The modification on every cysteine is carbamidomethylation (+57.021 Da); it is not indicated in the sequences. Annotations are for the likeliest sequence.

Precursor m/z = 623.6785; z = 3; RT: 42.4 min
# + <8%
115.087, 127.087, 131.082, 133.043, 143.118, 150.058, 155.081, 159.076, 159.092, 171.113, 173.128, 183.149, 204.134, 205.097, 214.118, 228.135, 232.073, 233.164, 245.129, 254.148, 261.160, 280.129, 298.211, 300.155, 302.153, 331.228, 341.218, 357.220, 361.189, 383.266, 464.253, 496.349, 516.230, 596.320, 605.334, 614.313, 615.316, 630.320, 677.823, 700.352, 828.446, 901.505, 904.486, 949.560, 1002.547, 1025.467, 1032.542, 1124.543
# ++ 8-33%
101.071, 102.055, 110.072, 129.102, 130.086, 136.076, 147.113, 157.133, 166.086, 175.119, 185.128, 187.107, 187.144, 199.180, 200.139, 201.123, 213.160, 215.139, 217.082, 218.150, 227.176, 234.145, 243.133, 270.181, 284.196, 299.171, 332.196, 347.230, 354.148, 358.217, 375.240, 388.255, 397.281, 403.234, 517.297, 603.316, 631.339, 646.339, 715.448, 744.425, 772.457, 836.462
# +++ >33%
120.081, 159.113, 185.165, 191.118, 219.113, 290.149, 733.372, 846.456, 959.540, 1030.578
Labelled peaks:
147.113: y1
234.145: y2
347.230: y3
358.217: y7 2+
772.457: y8
901.505: y9
1002.547: y10
630.320: y12 2+
213.160: b2
284.196: b3
397.281: b4
496.349: b5
129.102: y1-H2O
130.086: y1-NH3
185.165: a2
102.055: immonium E
133.043: immonium C(cam)
Interpretation: IVALVGGPCTEGPGTIISK, 0.99
Modifications: only the fixed ones
Elemental formula: C82H141N21O26S
Calculated mass: 1868.0077 Da
Cleavages seen: 12 of 18
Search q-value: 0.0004
Stretches of unproven order: I1-V2, P8-C9, P13-I16

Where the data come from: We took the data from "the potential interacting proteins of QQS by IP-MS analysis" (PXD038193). The analysed material came from Arabidopsis thaliana. Sample details: material: anthers; time: flower stage 12-15; genotype: wild type; extract: anti-FLAG immunoprecipitation. Protease for the digest: trypsin. Spectra from LTQ, fragmentation method HCD.